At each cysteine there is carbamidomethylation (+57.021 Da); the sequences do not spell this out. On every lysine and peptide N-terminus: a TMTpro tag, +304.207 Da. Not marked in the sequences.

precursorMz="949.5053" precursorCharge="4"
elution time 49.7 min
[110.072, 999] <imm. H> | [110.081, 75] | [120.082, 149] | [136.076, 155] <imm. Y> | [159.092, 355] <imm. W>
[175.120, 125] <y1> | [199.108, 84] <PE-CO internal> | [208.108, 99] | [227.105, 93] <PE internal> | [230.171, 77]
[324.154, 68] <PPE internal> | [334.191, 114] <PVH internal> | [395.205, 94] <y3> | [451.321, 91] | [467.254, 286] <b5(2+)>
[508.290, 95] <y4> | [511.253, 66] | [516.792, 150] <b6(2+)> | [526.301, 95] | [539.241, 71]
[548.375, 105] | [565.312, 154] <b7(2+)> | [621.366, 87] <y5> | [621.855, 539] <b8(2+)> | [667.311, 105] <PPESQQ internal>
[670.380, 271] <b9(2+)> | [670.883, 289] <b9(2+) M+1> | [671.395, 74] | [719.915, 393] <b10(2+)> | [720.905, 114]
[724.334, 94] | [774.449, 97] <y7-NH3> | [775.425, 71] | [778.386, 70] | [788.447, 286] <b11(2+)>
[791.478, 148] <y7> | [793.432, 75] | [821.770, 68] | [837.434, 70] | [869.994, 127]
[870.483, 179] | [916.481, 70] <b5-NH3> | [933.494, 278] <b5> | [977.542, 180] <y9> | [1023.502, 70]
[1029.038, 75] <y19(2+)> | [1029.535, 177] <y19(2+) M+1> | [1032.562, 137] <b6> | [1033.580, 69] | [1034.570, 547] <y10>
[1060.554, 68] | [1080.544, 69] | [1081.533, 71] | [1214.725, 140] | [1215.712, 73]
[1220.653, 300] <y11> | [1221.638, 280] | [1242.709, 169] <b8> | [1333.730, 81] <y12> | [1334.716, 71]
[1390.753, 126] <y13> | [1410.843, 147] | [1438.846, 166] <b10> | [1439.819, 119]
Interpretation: ERVEDVPIPVHYPPESQQGLWGGEGLILGYR - firm, 99%
Modifications: only the fixed ones
Theoretical neutral mass: 3793.9752 Da
Species: Mus musculus
Residues the ladder does not order: E1-D5, P13-Q18, G23-E24, G25-L26, G29-Y30

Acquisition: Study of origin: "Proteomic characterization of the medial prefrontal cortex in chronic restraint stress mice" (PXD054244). Source species: Mus musculus. Recorded for this sample: material: medial prefrontal cortex. Digestion of the proteins employed trypsin. Instrument | Orbitrap Fusion Lumos.